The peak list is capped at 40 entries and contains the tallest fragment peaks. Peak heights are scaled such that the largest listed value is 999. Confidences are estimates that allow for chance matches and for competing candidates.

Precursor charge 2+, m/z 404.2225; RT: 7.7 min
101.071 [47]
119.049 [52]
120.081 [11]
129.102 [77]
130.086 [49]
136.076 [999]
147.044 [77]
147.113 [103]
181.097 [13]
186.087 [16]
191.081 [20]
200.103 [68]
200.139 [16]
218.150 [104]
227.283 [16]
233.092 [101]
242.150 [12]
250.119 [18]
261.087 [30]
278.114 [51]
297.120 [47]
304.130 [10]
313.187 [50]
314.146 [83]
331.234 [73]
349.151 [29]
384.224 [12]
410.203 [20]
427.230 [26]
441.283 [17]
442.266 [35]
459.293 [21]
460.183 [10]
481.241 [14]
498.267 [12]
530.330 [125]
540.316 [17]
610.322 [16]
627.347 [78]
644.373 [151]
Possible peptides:
  YNAQLAK: secure, 99%
Mods: none
Calculated mass: 806.4287 Da
Cleavages seen: 6 of 6
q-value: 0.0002
Precursor neutral mass: 806.430 Da
Stretches of unproven order: none
Labelled peaks: imm(Q) 101.071 | y1-H2O+ 129.102 | y1-NH3+ 130.086 | imm(Y) 136.076 | y1+ 147.113 | NA internal 186.087 | AQ internal 200.103 | y2-H2O+ 200.139 | y2+ 218.150 | QL internal 242.150 | a2+ 250.119 | b2-NH3+ 261.087 | b2+ 278.114 | AQL internal 313.187 | NAQ internal 314.146 | y3+ 331.234 | b3+ 349.151 | AQLA internal 384.224 | NAQL internal 427.230 | y4-H2O+ 441.283 | y4-NH3+ 442.266 | y4+ 459.293 | b4-NH3+ 460.183 | y5+ 530.330 | y6-NH3+ 627.347 | y6+ 644.373

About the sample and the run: Digestion: trypsin. These are HCD spectra.